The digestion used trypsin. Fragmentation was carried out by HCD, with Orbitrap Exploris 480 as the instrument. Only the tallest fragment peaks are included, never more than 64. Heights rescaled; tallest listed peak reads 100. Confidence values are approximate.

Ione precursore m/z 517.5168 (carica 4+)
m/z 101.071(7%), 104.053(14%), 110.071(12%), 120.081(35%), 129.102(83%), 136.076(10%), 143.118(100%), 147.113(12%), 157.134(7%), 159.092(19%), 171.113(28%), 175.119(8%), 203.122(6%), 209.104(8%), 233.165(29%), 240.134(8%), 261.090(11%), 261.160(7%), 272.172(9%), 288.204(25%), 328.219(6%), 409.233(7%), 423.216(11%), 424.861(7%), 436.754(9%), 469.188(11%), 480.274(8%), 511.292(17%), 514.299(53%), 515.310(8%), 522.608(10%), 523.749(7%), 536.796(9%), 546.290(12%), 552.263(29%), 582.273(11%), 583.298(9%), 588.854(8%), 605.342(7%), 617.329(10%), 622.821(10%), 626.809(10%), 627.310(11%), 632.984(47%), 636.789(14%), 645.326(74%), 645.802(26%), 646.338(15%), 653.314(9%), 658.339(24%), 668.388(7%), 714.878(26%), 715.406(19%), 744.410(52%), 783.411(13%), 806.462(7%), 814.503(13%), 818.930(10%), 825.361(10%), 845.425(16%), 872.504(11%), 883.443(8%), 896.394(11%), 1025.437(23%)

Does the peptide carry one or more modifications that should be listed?
No, none.

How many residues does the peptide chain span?
Its length is 19 residues.

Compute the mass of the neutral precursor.
2066.038 Da, found by subtracting 1.00728 from the m/z and multiplying the difference by 4.

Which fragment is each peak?
imm(M) 104.053
imm(H) 110.071
a2 143.118
b2 171.113
y1 175.119
int AH 209.104
int ME 261.090
y2 288.204
y7^2 436.754
int MEAH 469.188
y4 514.299
y14^3 522.608
y9^2 536.796
y15^3 546.290
y11^2 622.821
y17^3 632.984
b13-H2O^2 653.314
y12^2 658.339
y13^2 714.878
y6 744.410
y14^2 783.411
y15^2 818.930
y7 872.504
y16^2 883.443

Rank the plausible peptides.
AVMEAHLAGDAEKVMPEIR, 0.99

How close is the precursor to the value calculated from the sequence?
The calculated m/z comes out at 517.5145, for an error of +4.5 ppm.

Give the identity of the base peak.
m/z 143.118 is identified as a2, representing the first 2 residues (AV), charge 1+, minus CO.

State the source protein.
5,10-methenyltetrahydromethanopterin hydrogenase (hmd, Q6M0Z1, Methanococcus maripaludis), residues 83 to 101.